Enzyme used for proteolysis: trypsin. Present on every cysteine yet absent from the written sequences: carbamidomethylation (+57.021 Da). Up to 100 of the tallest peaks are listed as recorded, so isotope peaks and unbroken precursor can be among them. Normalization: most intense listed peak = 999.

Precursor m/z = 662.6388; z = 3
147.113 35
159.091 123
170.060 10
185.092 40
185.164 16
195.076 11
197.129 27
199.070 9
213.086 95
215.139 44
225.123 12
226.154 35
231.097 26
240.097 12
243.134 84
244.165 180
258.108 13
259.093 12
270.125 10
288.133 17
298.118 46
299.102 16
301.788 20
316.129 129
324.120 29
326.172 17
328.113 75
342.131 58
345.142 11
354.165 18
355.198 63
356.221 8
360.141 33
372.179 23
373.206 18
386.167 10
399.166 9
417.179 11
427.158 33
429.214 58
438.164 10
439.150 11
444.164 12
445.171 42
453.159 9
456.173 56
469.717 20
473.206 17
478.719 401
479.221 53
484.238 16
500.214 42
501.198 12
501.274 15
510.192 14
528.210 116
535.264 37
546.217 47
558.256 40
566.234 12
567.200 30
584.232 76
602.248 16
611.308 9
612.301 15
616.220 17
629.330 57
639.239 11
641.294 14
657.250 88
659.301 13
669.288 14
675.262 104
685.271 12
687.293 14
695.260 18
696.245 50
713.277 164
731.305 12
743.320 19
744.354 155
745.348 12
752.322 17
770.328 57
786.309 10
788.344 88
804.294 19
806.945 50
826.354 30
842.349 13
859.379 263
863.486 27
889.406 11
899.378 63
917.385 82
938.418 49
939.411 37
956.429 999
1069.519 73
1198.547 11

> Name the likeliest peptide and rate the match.
ETEWELELPDDQQEPK
Confidence in the match: very high

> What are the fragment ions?
y1 147.113 | y2 244.165 | y3 373.206 | y4 501.274 | y5 629.330 | y6 744.354 | y7 859.379 | y8 956.429 | y8(2+) 478.719 | y9 1069.519 | y9(2+) 535.264 | y10 1198.547 | b2 231.097 | b3 360.141 | b4 546.217 | b5 675.262 | b6 788.344 | b7 917.385 | y2-H2O 226.154 | y3-H2O 355.198 | y4-NH3 484.238 | y5-H2O 611.308 | y5-NH3 612.301 | y7-NH3 842.349 | y8-H2O 938.418 | y8-H2O(2+) 469.717 | b2-H2O 213.086 | b3-H2O 342.131 | b4-H2O 528.210 | b5-H2O 657.250 | b6-H2O 770.328 | b7-H2O 899.378 | internal EL-CO 215.139 | internal EL-H2O 225.123 | internal QE-H2O 240.097 | internal EL 243.134 | internal QE 258.108 | internal EW-CO 288.133 | internal EW-H2O 298.118 | internal EW 316.129 | internal LPD 326.172 | internal PDD 328.113 | internal ELE-H2O 354.165 | internal LEL 356.221 | internal ELE 372.179 | internal QQE 386.167 | internal TEW-H2O 399.166 | internal TEW 417.179 | internal EWE-H2O 427.158 | internal WEL 429.214 | internal EWE 445.171 | internal PDDQ 456.173 | internal DQQE 501.198 | internal EWEL 558.256 | internal PDDQQ 584.232 | internal PDDQQE 713.277 | imm(W) 159.091 | y8(2+)+i 479.221

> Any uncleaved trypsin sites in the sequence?
None were missed.

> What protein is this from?
Pre-mRNA-splicing factor cef-1 (SMACR_07056, A0A8S8ZFW7), residues 494 to 509.

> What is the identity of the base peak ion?
It is y8 at m/z 956.429: the last 8 residues (PDDQQEPK), charge 1+.